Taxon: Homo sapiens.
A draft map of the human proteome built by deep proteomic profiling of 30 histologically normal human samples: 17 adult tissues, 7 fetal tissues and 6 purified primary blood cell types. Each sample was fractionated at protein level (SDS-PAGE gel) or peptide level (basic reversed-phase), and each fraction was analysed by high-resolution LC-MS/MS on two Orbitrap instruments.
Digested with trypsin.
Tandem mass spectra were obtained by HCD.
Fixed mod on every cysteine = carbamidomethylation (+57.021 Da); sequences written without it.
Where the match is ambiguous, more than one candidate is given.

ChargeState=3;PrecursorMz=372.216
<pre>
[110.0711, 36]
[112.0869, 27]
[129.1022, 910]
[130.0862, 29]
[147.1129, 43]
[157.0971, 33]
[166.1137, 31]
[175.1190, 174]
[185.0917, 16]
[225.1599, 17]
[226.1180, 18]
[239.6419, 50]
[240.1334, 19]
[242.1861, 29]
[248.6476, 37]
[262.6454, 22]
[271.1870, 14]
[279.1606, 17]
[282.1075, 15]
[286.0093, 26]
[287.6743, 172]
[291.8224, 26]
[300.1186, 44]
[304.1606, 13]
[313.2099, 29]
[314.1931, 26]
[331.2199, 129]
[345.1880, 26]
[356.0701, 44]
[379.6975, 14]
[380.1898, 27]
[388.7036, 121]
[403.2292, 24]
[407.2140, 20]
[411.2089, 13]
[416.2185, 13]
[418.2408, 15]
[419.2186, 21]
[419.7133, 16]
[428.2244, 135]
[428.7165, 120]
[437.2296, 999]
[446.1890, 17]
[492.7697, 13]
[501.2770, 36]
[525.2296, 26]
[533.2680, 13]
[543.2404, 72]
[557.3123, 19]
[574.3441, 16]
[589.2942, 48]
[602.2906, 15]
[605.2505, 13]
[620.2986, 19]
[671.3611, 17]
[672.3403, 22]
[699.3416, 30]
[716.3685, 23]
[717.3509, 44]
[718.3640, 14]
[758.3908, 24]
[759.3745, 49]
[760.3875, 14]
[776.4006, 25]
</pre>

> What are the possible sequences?
LKPSDKDRR (confidence 99%)

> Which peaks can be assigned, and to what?
437.2296 -> y7(2+) | 175.1190 -> y1 | 287.6743 -> y4(2+) | 428.2244 -> y7-18(2+) | 331.2199 -> y2 | 388.7036 -> y6(2+) | 428.7165 -> y7-17(2+) | 543.2404 -> int. PSDKD | 759.3745 -> y6-17 | 300.1186 -> int. PSD | 501.2770 -> y8(2+) | 157.0971 -> int. PS-28 | 166.1137 -> y2(2+) | 699.3416 -> int. PSDKDR | 242.1861 -> b2 | 313.2099 -> y2-18 | 112.0869 -> imm(R-17) | 380.1898 -> y6-17(2+) | 345.1880 -> y5(2+) | 291.8224 -> y7(3+) | 314.1931 -> y2-17 | 776.4006 -> y6 | 758.3908 -> y6-18 | 672.3403 -> y5-17 | 557.3123 -> y4-17 | 279.1606 -> y4-17(2+) | 671.3611 -> y5-18 | 225.1599 -> b2-17 | 446.1890 -> int. SDKD | 574.3441 -> y4 | 185.0917 -> int. PS | 282.1075 -> int. PSD-18 | 379.6975 -> y6-18(2+) | 492.7697 -> y8-17(2+)